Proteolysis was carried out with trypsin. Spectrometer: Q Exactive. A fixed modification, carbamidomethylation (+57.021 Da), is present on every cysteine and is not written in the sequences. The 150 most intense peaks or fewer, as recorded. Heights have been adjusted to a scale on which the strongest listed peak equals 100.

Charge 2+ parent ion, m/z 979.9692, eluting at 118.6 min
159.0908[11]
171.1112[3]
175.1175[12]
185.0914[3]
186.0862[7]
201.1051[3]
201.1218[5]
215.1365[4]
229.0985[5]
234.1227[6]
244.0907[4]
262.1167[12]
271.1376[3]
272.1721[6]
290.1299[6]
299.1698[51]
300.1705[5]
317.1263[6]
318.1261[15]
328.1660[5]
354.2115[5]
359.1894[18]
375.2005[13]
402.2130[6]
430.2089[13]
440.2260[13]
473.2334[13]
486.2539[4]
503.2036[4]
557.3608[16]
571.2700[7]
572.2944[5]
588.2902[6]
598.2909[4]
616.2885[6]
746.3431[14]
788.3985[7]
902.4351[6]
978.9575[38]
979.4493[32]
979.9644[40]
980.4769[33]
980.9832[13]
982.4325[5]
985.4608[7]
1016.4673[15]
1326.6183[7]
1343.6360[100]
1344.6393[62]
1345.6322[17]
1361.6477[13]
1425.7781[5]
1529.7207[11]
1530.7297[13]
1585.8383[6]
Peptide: no peptide assigned
Precursor neutral mass: 1957.924 Da